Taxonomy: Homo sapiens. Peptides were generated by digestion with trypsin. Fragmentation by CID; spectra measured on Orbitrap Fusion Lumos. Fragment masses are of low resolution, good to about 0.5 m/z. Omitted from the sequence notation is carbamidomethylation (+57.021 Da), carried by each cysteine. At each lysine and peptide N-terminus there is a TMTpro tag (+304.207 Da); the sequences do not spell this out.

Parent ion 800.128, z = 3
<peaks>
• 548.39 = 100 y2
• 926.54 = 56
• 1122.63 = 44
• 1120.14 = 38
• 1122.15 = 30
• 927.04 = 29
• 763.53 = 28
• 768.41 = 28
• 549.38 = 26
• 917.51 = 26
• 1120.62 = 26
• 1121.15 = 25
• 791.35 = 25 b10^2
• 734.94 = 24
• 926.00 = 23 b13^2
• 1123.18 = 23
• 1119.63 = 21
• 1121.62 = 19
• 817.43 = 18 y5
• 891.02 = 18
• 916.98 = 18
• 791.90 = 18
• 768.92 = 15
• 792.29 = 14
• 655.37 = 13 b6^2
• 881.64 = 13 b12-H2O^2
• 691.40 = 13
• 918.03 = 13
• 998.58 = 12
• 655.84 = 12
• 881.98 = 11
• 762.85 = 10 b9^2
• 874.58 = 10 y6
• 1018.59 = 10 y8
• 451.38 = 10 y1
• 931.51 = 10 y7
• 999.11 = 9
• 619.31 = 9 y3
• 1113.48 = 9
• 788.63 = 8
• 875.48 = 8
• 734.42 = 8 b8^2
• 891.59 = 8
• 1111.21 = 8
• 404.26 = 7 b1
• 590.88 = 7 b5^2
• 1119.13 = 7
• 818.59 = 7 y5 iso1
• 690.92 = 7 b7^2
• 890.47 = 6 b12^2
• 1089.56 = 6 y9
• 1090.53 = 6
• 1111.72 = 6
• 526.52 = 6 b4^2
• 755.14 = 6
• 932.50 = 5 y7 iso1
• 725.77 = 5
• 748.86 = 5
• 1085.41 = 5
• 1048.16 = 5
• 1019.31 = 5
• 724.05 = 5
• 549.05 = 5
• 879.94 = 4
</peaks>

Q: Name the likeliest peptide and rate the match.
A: VSKQEEASGGPTAPK
Estimated probability: 99%
Lower-ranked matches: -

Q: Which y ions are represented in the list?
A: y1, y2, y3, y5, y6, y7, y8 and y9.

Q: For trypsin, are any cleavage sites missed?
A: No cut occurred after K3, so the count is 1.